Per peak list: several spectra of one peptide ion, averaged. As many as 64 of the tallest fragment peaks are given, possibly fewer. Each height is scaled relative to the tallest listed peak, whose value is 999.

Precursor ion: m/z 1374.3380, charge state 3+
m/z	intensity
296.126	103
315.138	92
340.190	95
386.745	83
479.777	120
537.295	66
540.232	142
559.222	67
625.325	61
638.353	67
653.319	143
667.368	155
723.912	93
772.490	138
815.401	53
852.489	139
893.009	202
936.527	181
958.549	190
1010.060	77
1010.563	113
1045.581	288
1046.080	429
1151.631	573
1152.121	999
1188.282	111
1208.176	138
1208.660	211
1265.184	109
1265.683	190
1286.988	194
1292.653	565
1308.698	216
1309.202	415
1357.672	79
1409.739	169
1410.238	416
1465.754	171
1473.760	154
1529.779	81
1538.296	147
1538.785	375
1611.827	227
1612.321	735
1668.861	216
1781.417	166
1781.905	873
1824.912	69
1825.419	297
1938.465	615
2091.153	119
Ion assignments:
772.490: y6
386.745: y6^2+
958.549: y8
479.777: y8^2+
537.295: y9^2+
667.368: y11^2+
723.912: y12^2+
893.009: y15^2+
936.527: y16^2+
1010.060: y17^2+
1045.581: y18^2+
1151.631: y20^2+
1208.176: y21^2+
1265.683: y22^2+
1309.202: y23^2+
1410.238: y25^2+
1538.785: y27^2+
1612.321: y28^2+
1668.861: y29^2+
1781.905: y31^2+
1825.419: y32^2+
1938.465: y34^2+
1292.653: y34^3+
559.222: b5
1465.754: y26-NH3^2+
1529.779: y27-H2O^2+
340.190: internal PEI
540.232: internal PESPE
653.319: internal PESPEI
1010.563: y17^2+ isotope
1046.080: y18^2+ isotope
1152.121: y20^2+ isotope
1208.660: y21^2+ isotope
Top hit: NMPESPEIFEQAMSN(+0.98)LPDAFSPQLLFLDADRNTLIR
Conf.: almost certain, 99%
Runners-up: none found
Elemental formula: C182H282N46O59S2
Bond coverage: 20 of 35
Stretches of unproven order: N1-M2, P3-E4, P6-E7, E10-Q11, A12-M13, P17-D18, P22-L24, F26-L27, A29-D30, R31-R36

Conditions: The origin of the sample is Escherichia coli. Fragmentation = HCD.